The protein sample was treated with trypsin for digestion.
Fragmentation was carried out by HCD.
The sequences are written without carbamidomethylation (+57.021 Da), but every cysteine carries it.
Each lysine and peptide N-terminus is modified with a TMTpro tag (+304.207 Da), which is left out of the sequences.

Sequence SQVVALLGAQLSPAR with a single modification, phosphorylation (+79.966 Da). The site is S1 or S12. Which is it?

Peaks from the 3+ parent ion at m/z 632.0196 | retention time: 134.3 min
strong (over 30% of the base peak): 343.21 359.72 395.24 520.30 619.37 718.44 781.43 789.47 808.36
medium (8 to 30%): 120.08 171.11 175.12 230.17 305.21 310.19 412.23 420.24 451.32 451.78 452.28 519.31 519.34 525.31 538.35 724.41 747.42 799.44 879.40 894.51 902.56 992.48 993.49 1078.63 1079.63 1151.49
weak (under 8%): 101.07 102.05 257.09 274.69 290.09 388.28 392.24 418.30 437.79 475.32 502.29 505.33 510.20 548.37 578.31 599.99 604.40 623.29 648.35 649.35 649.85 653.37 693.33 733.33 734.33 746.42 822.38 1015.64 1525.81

What is seen for b2 at 520.30, b3 at 619.37 and b5 at 789.47 fits S12 and does not fit S1. site: S12 | peptide: SQVVALLGAQLS(+79.97)PAR.

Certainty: 99%
Identified fragments: 175.12 y1, 343.21 y3, 510.20 y4, 623.29 y5, 822.38 y7, 879.40 y8, 992.48 y9, 392.24 b1, 520.30 b2, 619.37 b3, 718.44 b4, 789.47 b5, 902.56 b6, 1015.64 b7, 412.23 y4-98, 525.31 y5-98, 653.37 y6-98, 733.33 y6-18, 724.41 y7-98, 781.43 y8-98, 894.51 y9-98, 1078.63 y11-98, 502.29 b2-18, 171.11 int(VA), 101.07 Q immonium, 305.21 tag ion, 993.49 y9 isotope, 1079.63 y11-98 isotope